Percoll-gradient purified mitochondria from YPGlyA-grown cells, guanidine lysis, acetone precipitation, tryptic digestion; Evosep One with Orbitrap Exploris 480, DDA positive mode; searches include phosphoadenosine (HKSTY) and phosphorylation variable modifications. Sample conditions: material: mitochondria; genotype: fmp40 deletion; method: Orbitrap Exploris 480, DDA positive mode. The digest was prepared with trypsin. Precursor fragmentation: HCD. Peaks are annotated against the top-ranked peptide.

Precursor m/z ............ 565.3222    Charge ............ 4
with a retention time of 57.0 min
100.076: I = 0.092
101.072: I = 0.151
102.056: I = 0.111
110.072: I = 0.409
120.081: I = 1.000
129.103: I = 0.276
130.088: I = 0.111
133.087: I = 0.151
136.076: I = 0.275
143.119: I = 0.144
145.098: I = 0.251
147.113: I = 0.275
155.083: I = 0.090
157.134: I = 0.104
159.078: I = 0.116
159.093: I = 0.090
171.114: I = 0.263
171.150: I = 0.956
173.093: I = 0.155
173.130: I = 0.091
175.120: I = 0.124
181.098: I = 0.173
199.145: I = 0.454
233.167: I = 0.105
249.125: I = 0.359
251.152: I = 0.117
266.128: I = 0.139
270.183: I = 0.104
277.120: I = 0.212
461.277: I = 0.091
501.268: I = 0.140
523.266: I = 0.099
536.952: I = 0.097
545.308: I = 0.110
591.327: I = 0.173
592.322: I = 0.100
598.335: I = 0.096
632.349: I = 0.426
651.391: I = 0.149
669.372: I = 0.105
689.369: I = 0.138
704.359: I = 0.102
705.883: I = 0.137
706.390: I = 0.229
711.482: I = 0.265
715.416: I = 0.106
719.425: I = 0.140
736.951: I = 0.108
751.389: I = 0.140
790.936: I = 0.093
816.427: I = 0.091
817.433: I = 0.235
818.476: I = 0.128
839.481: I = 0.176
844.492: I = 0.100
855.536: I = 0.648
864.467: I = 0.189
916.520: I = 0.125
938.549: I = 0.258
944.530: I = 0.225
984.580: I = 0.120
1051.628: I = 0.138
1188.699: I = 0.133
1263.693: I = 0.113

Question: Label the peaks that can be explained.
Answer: 147.113 = y1 +K, 461.277 = y5, 598.335 = y6 +H, 669.372 = y7 +A, 839.481 = y9 +AV, 938.549 = y10 +V, 1051.628 = y11 +L, 1188.699 = y12 +H, 651.391 = y13^2 +L, 944.530 = y20^2, 199.145 = b2 +VV, 270.183 = b3 +A, 129.103 = y1-H2O, 130.088 = y1-NH3, 171.150 = a2, 110.072 = immonium H

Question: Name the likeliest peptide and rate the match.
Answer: VVATGGSTNAVLHLVAVAHSAGVK, probability 0.99

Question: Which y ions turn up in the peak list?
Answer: y1, y5, y6, y7, y9, y10, y11, y12, y13 and y20.

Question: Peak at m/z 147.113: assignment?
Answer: The signal at m/z 147.113 is annotated y1: the last residue (K), charge 1+.